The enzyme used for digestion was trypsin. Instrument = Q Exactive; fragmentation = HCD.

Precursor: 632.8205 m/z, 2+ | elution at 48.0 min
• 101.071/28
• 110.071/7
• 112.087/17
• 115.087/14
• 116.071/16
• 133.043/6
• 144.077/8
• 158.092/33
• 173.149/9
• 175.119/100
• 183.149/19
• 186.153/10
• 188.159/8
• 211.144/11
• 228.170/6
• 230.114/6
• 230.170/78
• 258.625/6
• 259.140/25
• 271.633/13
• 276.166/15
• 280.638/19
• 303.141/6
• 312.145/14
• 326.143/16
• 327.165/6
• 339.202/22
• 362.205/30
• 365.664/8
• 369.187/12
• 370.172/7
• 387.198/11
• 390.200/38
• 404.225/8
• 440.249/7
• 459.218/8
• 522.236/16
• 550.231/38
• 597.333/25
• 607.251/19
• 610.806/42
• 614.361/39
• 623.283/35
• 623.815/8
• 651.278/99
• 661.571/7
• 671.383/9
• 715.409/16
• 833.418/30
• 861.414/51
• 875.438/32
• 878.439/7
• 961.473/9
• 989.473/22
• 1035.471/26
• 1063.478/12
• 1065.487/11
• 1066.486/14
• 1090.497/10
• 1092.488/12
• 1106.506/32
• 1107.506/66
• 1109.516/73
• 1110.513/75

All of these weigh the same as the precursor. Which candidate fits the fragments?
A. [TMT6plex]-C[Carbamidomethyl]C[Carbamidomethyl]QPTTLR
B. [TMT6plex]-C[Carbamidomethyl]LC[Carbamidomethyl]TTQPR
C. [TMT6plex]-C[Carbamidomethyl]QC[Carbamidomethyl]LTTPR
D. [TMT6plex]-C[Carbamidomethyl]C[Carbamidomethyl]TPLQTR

Select D ([TMT6plex]-C[Carbamidomethyl]C[Carbamidomethyl]TPLQTR). b and y ions with a match: 5 for A, 3 for B, 3 for C and 11 for D.

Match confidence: 99%
Peak annotations: immonium Q 101.07; immonium R-NH3 112.09; immonium C(cam) 133.04; y1-NH3 158.09; y1 175.12; internal-PL-CO 183.15; internal-PL 211.14; internal-QT 230.11; intact tag 230.17; y2-NH3 259.14; y2 276.17; internal-PLQ 339.20; a1 362.21; y3-NH3 387.20; b1 390.20; y3 404.23; internal-TPLQ 440.25; a2 522.24; b2 550.23; y5-NH3 597.33; y5 614.36; a3 623.28; parent-H2O++ 623.82; b3 651.28; y6 715.41; a5 833.42; b5 861.41; y7 875.44; a6 961.47; b6 989.47